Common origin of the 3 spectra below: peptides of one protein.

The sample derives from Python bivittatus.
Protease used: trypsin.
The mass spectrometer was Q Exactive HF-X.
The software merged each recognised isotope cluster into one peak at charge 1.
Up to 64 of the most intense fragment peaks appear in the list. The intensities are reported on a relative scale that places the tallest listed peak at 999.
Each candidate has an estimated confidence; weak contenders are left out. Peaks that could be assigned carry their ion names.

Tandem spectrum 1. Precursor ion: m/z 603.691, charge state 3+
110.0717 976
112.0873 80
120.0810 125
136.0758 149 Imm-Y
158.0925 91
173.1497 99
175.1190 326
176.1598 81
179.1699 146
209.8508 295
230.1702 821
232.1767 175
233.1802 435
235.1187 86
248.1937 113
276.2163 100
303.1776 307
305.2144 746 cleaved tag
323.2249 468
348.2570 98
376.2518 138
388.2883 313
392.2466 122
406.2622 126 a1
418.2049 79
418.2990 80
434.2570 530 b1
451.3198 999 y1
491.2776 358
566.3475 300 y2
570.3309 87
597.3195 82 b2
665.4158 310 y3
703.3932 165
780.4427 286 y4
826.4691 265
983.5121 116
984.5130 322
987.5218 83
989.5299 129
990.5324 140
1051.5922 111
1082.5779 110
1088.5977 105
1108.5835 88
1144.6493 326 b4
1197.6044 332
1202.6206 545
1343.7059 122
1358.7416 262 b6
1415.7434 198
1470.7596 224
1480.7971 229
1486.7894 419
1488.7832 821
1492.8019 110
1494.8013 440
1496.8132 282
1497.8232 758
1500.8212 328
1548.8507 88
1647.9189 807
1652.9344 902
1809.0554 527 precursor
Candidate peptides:
  (+304.21)-EYK(+304.21)DVDK(+304.21), probability 99%

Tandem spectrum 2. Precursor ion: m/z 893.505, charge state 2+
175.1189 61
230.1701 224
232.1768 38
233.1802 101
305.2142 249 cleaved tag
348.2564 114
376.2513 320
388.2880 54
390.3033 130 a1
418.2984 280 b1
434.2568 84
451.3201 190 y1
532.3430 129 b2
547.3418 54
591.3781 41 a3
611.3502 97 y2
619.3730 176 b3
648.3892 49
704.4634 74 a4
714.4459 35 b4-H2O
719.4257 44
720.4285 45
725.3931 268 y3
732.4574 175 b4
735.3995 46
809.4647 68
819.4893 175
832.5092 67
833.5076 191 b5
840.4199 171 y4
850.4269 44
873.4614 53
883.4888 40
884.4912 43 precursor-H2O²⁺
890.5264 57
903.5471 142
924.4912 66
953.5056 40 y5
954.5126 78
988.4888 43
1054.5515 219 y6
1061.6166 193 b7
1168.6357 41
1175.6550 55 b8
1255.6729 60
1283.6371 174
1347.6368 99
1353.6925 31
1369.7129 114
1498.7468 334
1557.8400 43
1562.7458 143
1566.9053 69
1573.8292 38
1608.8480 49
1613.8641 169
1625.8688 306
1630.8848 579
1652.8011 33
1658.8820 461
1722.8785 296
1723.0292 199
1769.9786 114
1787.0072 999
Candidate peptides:
  (+304.21)-INSITLDNC(+57.02)K(+304.21), probability 99%

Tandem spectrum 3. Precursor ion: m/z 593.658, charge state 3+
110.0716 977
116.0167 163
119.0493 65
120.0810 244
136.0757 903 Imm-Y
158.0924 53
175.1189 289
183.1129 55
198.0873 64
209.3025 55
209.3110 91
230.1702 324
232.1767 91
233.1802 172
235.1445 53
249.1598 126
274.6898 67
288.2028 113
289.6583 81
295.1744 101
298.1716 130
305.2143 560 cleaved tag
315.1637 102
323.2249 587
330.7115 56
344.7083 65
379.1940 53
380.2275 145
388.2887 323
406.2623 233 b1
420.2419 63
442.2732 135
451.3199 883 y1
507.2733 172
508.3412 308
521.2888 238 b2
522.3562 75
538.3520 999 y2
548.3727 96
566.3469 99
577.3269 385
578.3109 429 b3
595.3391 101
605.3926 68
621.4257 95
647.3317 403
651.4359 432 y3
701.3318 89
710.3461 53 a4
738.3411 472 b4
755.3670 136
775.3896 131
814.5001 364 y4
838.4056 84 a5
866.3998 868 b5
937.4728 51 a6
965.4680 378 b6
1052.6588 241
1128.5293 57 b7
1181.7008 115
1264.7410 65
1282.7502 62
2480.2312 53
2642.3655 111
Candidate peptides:
  (+304.21)-TDGC(+57.02)QVYLSK(+304.21), probability 99%

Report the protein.
Adenylyl cyclase-associated protein (CAP1, A0A9F2QYB0).

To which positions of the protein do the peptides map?
EYKDVDK (170-176), INSITLDNCK (369-378), TDGCQVYLSK (415-424).

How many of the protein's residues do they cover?
They cover 6% of the protein, 27 of its 477 residues.